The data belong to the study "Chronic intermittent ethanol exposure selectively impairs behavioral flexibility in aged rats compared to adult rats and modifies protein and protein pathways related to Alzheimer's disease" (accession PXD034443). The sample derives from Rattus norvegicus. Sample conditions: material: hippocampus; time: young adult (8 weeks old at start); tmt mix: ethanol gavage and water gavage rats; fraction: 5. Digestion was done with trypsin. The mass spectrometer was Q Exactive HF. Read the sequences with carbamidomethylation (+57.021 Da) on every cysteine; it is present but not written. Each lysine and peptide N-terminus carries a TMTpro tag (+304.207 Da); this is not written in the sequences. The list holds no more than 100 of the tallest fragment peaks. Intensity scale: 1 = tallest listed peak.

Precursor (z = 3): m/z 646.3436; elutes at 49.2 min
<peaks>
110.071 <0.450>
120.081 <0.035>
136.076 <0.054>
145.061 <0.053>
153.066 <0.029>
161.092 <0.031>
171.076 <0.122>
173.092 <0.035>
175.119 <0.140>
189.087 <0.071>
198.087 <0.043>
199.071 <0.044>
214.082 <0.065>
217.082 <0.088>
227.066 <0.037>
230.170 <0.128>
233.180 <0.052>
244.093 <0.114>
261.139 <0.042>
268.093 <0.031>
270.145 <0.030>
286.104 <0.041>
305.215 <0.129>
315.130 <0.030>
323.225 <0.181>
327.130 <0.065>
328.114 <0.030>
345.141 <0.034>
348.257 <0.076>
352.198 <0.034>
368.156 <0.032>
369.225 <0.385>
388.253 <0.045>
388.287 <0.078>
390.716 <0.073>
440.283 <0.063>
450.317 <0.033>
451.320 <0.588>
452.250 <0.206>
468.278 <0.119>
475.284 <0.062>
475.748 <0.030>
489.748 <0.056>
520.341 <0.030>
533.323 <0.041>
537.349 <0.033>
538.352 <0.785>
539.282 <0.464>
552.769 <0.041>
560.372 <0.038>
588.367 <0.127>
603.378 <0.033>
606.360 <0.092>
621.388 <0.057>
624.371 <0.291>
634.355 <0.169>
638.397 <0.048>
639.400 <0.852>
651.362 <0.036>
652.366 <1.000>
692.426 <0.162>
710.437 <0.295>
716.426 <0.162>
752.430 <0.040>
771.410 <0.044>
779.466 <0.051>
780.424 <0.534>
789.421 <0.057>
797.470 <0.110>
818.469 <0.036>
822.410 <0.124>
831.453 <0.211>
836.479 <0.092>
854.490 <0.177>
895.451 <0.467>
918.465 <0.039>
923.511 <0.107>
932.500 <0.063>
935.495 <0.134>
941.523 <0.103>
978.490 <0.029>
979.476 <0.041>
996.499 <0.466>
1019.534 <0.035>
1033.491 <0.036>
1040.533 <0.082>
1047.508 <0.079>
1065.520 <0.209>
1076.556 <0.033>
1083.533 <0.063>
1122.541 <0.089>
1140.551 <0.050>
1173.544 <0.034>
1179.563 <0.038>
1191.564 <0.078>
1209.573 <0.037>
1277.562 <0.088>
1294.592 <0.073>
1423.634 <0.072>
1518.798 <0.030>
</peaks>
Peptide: M[Oxidation]SLQDTSGSATSK
Probability: 99%
Could also be: nothing close
PTMs: oxidation on M1; Mass error: +1.1 ppm; Matched intensity: 70%; Protein match: Microtubule-associated protein 2 (Map2, P15146); Species: Rattus norvegicus; Neutral mass: 1936.009 Da; Order not fixed by the main ion series: none
Fragment assignments: y1+ at 451.320 | y2+ at 538.352 | y3+ at 639.400 | y4+ at 710.437 | y5+ at 797.470 | y6+ at 854.490 | y7+ at 941.523 | b1+ at 452.250 | b2+ at 539.282 | b3+ at 652.366 | b4+ at 780.424 | b5+ at 895.451 | b6+ at 996.499 | b7+ at 1083.533 | b8+ at 1140.551 | y2-H2O+ at 520.341 | y3-H2O+ at 621.388 | y4-H2O+ at 692.426 | y5-H2O+ at 779.466 | y6-H2O+ at 836.479 | y7-H2O+ at 923.511 | b2-CH4SO+ at 475.284 | b3-CH4SO+ at 588.367 | b3-H2O+ at 634.355 | b4-CH4SO+ at 716.426 | b5-CH4SO+ at 831.453 | b6-CH4SO+ at 932.500 | b6-H2O+ at 978.490 | b6-NH3+ at 979.476 | b7-CH4SO+ at 1019.534 | b7-H2O+ at 1065.520 | b8-CH4SO+ at 1076.556 | b8-H2O+ at 1122.541 | b9-H2O+ at 1209.573 | a3+ at 624.371 | a4+ at 752.430 | int. SG at 145.061 | int. TS-CO at 161.092 | int. TS-H2O at 171.076 | int. AT at 173.092 | int. TS at 189.087 | int. DT-H2O at 199.071 | int. DT at 217.082 | int. QD at 244.093 | int. QDT-H2O at 327.130 | int. QDT at 345.141 | whole tag at 305.215